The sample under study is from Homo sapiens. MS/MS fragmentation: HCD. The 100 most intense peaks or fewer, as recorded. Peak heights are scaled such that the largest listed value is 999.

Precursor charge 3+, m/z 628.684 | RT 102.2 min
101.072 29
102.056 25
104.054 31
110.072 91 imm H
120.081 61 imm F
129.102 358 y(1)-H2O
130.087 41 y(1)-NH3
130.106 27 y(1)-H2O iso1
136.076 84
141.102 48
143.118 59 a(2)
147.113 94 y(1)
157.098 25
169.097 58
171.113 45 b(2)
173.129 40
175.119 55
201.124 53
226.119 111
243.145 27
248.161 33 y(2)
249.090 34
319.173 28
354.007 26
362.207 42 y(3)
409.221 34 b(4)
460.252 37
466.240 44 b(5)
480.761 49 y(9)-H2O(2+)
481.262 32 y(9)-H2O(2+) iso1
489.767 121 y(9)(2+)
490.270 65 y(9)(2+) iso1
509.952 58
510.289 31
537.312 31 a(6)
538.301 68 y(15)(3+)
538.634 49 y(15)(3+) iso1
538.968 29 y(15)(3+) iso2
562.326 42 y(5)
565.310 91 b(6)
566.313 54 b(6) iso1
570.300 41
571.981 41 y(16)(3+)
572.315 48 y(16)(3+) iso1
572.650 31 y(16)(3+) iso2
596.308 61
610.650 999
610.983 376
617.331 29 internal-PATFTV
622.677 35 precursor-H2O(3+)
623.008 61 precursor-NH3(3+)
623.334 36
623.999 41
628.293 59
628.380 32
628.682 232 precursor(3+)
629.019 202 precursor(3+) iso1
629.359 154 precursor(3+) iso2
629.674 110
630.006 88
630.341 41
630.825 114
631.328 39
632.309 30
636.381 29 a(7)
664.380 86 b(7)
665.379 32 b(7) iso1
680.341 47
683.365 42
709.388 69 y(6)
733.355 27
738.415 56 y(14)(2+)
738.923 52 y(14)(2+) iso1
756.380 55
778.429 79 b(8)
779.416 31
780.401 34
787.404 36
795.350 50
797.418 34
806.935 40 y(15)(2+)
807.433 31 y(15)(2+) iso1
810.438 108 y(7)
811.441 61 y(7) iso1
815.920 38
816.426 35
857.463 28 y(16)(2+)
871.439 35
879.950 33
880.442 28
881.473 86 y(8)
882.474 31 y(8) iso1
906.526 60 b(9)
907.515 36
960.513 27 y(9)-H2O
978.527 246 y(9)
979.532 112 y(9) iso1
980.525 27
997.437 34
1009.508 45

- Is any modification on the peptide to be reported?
  No, none to report.

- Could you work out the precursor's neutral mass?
  1883.030 Da, found by subtracting 1.00728 from the m/z and multiplying the difference by 3.

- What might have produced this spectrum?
  * GLTHGVVNKPATFTVNTK 99%